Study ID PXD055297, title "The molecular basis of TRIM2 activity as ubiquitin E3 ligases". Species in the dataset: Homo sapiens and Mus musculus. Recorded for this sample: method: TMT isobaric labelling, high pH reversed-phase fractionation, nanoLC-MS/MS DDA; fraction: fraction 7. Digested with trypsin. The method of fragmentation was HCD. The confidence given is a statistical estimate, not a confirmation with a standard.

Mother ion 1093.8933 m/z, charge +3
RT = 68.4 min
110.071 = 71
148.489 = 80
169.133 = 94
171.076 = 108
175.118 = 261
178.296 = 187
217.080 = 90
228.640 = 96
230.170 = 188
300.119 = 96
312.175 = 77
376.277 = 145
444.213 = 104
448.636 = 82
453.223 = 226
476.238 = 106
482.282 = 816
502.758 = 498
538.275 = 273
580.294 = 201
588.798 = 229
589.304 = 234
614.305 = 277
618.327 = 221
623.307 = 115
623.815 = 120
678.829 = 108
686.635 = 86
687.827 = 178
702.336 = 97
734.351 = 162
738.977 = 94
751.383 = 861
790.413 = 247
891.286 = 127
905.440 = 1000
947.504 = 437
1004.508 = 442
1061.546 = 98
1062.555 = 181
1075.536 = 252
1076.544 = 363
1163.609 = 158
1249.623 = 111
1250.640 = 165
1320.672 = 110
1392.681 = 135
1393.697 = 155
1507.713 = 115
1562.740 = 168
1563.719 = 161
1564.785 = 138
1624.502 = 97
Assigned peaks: 175.118 [y1 +R], 312.175 [y2 +H], 482.282 [y4 +GL], 751.383 [y7 +PGD], 947.504 [y9 +PV], 1061.546 [y10 +N], 1249.623 [y12 +ST], 1320.672 [y13 +A], 618.327 [b4], 790.413 [b6 +TA], 905.440 [b7 +D], 1004.508 [b8 +V], 1075.536 [b9 +A], 734.351 [y7-17], 217.080 [internal SE], 110.071 [Imm-H], 230.170 [whole tag]
ID: [+229.1629]-TSAETADVATSELLVNQASTNPVPGDGLHR, probability 99%
Modified residues: a TMT 6/10/11-plex tag on the N-terminus | Formula: C135[13C]4H228N39[15N]O51 | Calculated monoisotopic mass: 3278.6582 Da | Precursor mass error: -0.0 ppm | Intensity explained: 48% | Protein: Target of EGR1 protein 1 (Toe1, Q9D2E2) | Protein's organism: Mus musculus | Precursor neutral mass: 3278.658 Da